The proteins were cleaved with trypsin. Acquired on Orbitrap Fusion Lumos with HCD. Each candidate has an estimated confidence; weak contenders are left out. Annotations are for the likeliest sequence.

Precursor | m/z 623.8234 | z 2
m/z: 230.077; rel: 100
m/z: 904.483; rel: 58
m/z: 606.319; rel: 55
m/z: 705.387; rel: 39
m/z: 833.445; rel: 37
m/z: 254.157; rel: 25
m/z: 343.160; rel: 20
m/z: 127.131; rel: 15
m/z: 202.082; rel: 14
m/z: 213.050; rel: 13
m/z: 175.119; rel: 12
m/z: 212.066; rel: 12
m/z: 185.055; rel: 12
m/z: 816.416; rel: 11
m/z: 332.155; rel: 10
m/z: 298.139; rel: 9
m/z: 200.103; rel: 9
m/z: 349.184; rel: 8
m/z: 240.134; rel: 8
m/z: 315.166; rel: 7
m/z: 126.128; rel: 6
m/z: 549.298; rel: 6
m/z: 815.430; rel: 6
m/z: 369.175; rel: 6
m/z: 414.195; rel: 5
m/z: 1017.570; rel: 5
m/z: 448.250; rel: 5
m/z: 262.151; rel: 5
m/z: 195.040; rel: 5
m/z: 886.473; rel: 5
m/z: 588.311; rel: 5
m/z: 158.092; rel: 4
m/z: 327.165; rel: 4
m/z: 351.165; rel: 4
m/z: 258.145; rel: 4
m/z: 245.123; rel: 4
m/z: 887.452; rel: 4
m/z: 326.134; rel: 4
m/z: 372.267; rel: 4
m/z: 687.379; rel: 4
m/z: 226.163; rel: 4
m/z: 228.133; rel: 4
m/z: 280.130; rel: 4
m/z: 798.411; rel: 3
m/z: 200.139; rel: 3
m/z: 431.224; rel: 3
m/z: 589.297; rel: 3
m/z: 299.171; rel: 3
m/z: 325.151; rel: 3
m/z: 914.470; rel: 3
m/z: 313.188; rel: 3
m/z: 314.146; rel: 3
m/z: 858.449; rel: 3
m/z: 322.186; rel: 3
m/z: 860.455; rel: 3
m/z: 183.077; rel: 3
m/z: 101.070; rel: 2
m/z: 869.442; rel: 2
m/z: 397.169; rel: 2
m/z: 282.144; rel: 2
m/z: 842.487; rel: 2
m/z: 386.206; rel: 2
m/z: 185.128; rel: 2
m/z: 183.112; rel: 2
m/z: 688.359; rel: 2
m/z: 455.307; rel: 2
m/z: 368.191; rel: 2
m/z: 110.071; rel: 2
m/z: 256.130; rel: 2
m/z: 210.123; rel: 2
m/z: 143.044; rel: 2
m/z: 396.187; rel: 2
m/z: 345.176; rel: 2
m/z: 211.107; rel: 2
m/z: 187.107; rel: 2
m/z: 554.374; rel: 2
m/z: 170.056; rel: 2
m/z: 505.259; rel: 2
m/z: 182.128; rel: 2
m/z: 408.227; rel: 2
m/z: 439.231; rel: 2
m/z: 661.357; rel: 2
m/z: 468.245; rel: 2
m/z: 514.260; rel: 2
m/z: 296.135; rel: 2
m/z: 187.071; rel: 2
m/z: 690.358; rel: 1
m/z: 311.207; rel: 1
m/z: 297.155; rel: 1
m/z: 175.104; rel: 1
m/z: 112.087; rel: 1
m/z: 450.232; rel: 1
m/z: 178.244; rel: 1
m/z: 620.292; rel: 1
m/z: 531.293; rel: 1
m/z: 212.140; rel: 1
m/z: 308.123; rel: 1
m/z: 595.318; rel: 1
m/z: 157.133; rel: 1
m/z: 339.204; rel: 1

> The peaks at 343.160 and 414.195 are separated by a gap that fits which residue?
Here the gap is 71.035, a match for alanine (A) with its residue mass of 71.037.

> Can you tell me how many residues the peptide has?
Number of residues: 12.

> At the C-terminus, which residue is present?
It is arginine (R).

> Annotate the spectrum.
175.119,y1 +R
262.151,y2 +S
349.184,y3 +S
448.250,y4 +V
549.298,y5 +T
606.319,y6 +G
705.387,y7 +V
833.445,y8 +Q
904.483,y9 +A
1017.570,y10 +I
230.077,b2 +DN
343.160,b3 +I
414.195,b4 +A
158.092,y1-NH3
245.123,y2-NH3
332.155,y3-NH3
431.224,y4-NH3
588.311,y6-H2O
589.297,y6-NH3
687.379,y7-H2O
688.359,y7-NH3
815.430,y8-H2O
816.416,y8-NH3
886.473,y9-H2O
887.452,y9-NH3
212.066,b2-H2O
213.050,b2-NH3
325.151,b3-H2O
326.134,b3-NH3
396.187,b4-H2O
397.169,b4-NH3
202.082,a2
315.166,a3
386.206,a4
157.133,internal IA-CO
185.128,internal IA
187.107,internal VS
200.103,internal AQ
200.139,internal NI-CO
228.133,internal NI
240.134,internal VGT-H2O
258.145,internal VGT
299.171,internal NIA
313.188,internal IAQ
345.176,internal GTVS
101.070,imm Q
112.087,imm R-NH3

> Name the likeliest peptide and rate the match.
DNIAQVGTVSSR, very high

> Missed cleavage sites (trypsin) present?
No missed cleavages.

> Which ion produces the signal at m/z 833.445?
The m/z 833.445 peak is y8, meaning the last 8 residues (QVGTVSSR), charge 1+.

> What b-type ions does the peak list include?
b2, b3 and b4.

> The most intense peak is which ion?
You are looking at b2 at m/z 230.077, which corresponds to the first 2 residues (DN), charge 1+.